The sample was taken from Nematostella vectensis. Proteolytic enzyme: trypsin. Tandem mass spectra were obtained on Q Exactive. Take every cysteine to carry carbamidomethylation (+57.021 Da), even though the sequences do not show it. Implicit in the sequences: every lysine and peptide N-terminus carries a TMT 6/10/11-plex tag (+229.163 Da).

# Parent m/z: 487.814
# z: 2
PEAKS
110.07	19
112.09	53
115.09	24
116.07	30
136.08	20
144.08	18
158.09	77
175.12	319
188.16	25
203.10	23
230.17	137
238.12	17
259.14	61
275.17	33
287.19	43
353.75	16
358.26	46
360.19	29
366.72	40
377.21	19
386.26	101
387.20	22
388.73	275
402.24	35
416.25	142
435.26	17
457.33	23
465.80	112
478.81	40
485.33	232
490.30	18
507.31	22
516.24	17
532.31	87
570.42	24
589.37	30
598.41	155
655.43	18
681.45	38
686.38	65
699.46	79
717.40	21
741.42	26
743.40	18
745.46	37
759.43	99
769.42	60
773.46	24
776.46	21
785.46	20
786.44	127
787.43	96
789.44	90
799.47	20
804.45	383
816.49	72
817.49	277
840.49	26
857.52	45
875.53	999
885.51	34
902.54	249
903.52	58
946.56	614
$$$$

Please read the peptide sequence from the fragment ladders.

The precursor ion (m/z 487.814, charge 2+) has a neutral mass of 973.613 Da.

y series, read from the C-terminus, beginning at water plus a proton (19.018):
y1 175.12: +156.10 = R
y3 377.21: +202.09 = tentatively A + M, or T + T, order unknown
y4 490.30: +113.09 = L/I
y5 589.37: +99.07 = V
MH+ minus the last y ion: 385.25 = tentatively R, or G + V, after taking off the terminal +229.16, order unknown

Here is the b series, read from the N-terminus and starting from a proton (1.007):
b1 287.19: +286.18 = G with the terminal +229.16
b2 386.26: +99.07 = V
b3 485.33: +99.07 = V
b4 598.41: +113.08 = L/I
b5 699.46: +101.05 = T
Difference between MH+ less water and the last b ion: 257.15 = tentatively R + T, order unknown

The complement of y 175.12 lies 101.05 from b 699.46: T

Record: peptide GVVITTR, matched; mass 973.612 Da, calculated. Telling L from I takes more than these masses.

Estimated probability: 99%
Peak identities:
112.09: imm. R-17
158.09: y1-17
175.12: y1
230.17: cleaved tag
259.14: y2-17
287.19: b1
358.26: a2
360.19: y3-17
377.21: y3
386.26: b2
457.33: a3
478.81: p-18^2
485.33: b3
490.30: y4
570.42: a4
589.37: y5
598.41: b4
681.45: b5-18
699.46: b5